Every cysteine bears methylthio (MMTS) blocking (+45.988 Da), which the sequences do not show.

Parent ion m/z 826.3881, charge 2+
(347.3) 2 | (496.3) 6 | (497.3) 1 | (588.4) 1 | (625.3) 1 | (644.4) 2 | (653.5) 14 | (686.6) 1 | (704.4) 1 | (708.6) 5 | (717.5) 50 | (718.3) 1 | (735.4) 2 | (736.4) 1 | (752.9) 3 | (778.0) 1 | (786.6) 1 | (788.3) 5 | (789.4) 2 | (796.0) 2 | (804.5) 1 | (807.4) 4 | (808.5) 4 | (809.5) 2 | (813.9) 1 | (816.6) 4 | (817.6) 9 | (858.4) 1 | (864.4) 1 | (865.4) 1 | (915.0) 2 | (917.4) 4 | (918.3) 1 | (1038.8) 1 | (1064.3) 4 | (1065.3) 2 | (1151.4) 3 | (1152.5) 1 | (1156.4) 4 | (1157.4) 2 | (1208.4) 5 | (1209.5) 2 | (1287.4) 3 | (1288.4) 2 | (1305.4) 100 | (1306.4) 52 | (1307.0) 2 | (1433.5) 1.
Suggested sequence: FAKPGSFEYEYGTR - 99%
Modifications: none; Mass error: -3.7 ppm; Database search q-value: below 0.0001; Protein match: RRM domain-containing protein (BEMITA_LOCUS9693, A0A9P0AGH0); Protein positions: 309-322; Neutral mass: 1650.762 Da
Peak annotations:
(347.3) 2 = ? | (496.3) 6 = y4 | (497.3) 1 = y4 13C | (588.4) 1 = ? | (625.3) 1 = ? | (644.4) 2 = ? | (653.5) 14 = y11^2 | (686.6) 1 = ? | (704.4) 1 = ? | (708.6) 5 = ? | (717.5) 50 = y12^2 | (718.3) 1 = ? | (735.4) 2 = ? | (736.4) 1 = ? | (752.9) 3 = y13^2 | (778.0) 1 = ? | (786.6) 1 = ? | (788.3) 5 = y6 | (789.4) 2 = y6 13C | (796.0) 2 = ? | (804.5) 1 = ? | (807.4) 4 = ? | (808.5) 4 = ? | (809.5) 2 = ? | (813.9) 1 = ? | (816.6) 4 = ? | (817.6) 9 = precursor-H2O^2 | (858.4) 1 = ? | (864.4) 1 = ? | (865.4) 1 = ? | (915.0) 2 = ? | (917.4) 4 = y7 | (918.3) 1 = y7 13C | (1038.8) 1 = ? | (1064.3) 4 = y8 | (1065.3) 2 = y8 13C | (1151.4) 3 = y9 | (1152.5) 1 = y9 13C | (1156.4) 4 = b10 | (1157.4) 2 = b10 13C | (1208.4) 5 = y10 | (1209.5) 2 = y10 13C | (1287.4) 3 = y11-H2O | (1288.4) 2 = ? | (1305.4) 100 = y11 | (1306.4) 52 = y11 13C | (1307.0) 2 = ? | (1433.5) 1 = ?.

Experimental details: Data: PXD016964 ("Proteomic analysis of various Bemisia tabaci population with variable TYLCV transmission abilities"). Organism: Bemisia tabaci. Sample details: material: whole adult insects; medium: cotton seedlings. The sample was digested using trypsin. Instrument for these spectra: LTQ Orbitrap Velos. Fragment tolerance: 0.5 m/z.